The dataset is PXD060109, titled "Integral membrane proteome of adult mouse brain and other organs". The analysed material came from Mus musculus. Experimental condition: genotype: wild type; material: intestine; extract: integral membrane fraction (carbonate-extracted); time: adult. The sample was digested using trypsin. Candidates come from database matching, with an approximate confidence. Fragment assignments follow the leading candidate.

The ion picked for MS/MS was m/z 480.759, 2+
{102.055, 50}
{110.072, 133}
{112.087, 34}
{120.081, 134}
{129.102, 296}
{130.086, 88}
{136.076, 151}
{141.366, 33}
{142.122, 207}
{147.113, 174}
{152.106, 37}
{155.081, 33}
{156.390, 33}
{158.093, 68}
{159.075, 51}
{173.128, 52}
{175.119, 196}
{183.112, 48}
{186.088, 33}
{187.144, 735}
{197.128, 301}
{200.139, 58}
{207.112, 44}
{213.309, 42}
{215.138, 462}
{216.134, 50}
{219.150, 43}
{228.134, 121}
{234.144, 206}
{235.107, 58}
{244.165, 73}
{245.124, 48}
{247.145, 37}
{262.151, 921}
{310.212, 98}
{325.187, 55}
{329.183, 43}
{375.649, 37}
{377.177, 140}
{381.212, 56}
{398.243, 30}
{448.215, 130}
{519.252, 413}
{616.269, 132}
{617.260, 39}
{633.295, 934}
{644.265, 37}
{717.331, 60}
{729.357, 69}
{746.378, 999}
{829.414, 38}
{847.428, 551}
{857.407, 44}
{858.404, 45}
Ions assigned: y1+ +R 175.119 | y2+ +S 262.151 | y3+ +D 377.177 | y4+ +A 448.215 | y5+ +A 519.252 | y6+ +N 633.295 | y7+ +L 746.378 | y8+ +T 847.428 | b2+ +IT 215.138 | y1-NH3+ 158.093 | y2-NH3+ 245.124 | y6-NH3+ 616.269 | y7-NH3+ 729.357 | y8-H2O+ 829.414 | b2-H2O+ 197.128 | b3-H2O+ 310.212 | a2+ 187.144 | int(NA) 186.088 | int(LN-CO) 200.139 | int(LN) 228.134 | int(TLN) 329.183 | imm(R-NH3) 112.087
Proposed sequence: ITLNAADSR
Chance of being right: 99%
Alternatives: none
Mods: none
Formula: C39H69N13O15
Monoisotopic mass: 959.5036 Da
Matched intensity: 72%
Backbone bonds with an ion: 8 of 8
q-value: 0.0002
Taxon: Mus musculus
Stretches of unproven order: none